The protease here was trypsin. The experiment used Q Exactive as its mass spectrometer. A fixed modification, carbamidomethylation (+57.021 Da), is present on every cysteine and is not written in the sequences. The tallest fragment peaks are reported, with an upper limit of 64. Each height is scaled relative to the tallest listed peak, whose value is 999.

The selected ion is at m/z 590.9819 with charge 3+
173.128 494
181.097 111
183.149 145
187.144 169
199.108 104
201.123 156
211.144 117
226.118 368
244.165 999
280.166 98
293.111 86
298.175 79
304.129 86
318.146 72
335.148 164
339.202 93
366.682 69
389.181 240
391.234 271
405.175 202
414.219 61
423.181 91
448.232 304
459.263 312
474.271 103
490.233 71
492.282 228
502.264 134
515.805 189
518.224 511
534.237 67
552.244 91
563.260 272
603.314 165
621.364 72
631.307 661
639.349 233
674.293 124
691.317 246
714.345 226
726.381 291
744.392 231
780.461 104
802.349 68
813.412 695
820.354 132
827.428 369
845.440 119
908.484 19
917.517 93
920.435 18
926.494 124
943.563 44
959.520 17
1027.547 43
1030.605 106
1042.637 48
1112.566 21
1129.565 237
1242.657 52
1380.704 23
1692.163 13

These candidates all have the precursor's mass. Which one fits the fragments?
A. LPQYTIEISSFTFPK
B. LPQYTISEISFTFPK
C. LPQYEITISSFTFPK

Choose C, LPQYEITISSFTFPK. b and y ions with a match: 13 for A, 10 for B and 15 for C.

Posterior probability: 0.99
Ions assigned: 183.149 -> a(2)+ | 211.144 -> b(2)+ | 226.118 -> PQ internal | 244.165 -> y(2)+ | 293.111 -> YE internal | 339.202 -> b(3)+ | 389.181 -> PQY internal | 391.234 -> y(3)+ | 474.271 -> y(4)-H2O+ | 492.282 -> y(4)+ | 502.264 -> b(4)+ | 518.224 -> PQYE internal | 603.314 -> a(5)+ | 631.307 -> b(5)+ | 639.349 -> y(5)+ | 726.381 -> y(6)+ | 744.392 -> b(6)+ | 813.412 -> y(7)+ | 827.428 -> b(7)-H2O+ | 845.440 -> b(7)+ | 908.484 -> y(8)-H2O+ | 926.494 -> y(8)+ | 1027.547 -> y(9)+ | 1380.704 -> b(12)+
Further peaks fit a co-eluting peptide: SLPTVLQQIHLPIVEQDICR (4+, m/z 590.58): 201.123 -> b(2)+ | 298.175 -> b(3)+ | 335.148 -> y(2)+ | 448.232 -> y(3)+ | 563.260 -> y(4)+ | 691.317 -> y(5)+ | 1129.565 -> y(9)+ | 1242.657 -> y(10)+